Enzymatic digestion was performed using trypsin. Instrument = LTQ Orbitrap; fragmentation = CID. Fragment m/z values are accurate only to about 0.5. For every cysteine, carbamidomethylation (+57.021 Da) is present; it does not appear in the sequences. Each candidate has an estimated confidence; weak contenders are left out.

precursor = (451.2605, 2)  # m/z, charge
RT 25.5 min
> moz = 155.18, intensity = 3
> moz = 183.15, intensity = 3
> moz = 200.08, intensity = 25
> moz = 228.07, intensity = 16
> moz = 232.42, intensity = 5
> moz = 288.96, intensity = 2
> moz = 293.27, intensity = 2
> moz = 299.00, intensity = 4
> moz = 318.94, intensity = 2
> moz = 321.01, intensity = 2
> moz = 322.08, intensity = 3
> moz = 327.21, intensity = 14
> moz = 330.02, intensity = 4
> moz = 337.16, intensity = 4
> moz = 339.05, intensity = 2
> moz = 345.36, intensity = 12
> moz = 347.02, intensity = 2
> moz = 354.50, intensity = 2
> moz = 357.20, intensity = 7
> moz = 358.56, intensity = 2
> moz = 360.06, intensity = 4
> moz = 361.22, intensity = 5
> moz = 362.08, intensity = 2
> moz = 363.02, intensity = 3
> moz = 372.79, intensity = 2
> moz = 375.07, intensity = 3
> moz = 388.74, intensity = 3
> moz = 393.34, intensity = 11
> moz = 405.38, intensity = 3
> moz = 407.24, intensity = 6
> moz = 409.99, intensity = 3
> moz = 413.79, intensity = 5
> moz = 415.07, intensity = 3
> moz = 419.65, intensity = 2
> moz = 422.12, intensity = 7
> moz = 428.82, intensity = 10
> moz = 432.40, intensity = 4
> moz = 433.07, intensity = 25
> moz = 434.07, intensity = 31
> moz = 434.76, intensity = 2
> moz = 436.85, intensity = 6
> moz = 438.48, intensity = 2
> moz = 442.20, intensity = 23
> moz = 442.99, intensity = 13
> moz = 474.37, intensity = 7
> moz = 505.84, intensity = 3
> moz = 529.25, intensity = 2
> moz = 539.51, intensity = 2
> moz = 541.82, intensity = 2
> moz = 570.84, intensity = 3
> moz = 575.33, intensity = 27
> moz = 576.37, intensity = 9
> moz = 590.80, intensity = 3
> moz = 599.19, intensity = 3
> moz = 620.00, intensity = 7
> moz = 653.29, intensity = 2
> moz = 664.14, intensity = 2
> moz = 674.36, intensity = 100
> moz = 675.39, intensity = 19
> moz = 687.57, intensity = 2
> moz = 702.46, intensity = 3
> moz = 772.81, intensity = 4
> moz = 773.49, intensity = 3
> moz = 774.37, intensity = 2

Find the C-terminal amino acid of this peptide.
Arginine [R].

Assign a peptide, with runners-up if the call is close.
NIVTEIGR
P(correct): 95%
Other possibilities: none close

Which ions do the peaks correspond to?
345.36: y3+, 474.37: y4+, 575.33: y5+, 674.36: y6+, 228.07: b2+, 327.21: b3+, 200.08: a2+, 442.20: p-H2O++, 576.37: y5+ isotope, 675.39: y6+ isotope

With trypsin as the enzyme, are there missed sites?
Zero.

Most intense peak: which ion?
The annotation at m/z 674.36 is y6+, which stands for the last 6 residues (VTEIGR), charge 1+.

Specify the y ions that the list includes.
y3, y4, y5 and y6.

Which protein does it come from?
Heat shock protein 100 (HSP100, P31543), residues 823 to 830.